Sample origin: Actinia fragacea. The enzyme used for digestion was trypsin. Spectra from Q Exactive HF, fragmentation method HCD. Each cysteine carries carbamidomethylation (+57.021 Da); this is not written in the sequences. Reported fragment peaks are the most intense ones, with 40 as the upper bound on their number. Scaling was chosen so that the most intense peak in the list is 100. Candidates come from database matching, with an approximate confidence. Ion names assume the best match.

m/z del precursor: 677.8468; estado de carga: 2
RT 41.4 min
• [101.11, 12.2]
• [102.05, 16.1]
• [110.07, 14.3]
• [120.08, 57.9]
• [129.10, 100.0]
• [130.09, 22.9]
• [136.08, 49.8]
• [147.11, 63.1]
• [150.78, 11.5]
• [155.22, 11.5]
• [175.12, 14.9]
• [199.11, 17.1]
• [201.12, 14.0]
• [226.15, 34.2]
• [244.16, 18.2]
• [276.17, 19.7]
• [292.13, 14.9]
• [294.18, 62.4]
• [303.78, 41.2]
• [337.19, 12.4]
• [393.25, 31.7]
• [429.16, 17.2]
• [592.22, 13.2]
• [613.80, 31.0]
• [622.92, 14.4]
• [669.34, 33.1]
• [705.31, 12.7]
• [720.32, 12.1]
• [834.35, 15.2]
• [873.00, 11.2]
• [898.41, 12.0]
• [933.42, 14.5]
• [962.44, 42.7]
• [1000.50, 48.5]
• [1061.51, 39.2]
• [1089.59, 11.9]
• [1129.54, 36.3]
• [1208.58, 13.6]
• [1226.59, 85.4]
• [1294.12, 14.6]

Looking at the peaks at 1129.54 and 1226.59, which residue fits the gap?
The spacing comes out at 97.05. That corresponds to proline (P), residue mass 97.05.

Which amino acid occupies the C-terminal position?
K, lysine.

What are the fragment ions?
m/z 129.10: y(1)-H2O
m/z 1226.59: y(10)
m/z 147.11: y(1)
m/z 294.18: y(2)
m/z 120.08: imm. F
m/z 136.08: imm. Y
m/z 1000.50: y(8)
m/z 962.44: b(8)
m/z 1061.51: b(9)
m/z 1129.54: y(9)
m/z 226.15: b(2)
m/z 669.34: p-NH3 2+
m/z 393.25: y(3)
m/z 613.80: y(10) 2+
m/z 130.09: y(1)-NH3
m/z 276.17: y(2)-H2O
m/z 429.16: int PESD
m/z 102.05: imm. E
m/z 1208.58: b(10)
m/z 592.22: int PESDY
m/z 705.31: int PESDYL
m/z 337.19: b(3)-H2O
m/z 101.11: a(1)
m/z 720.32: b(6)

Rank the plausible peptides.
KPESDYLEVFK
Confidence: 99%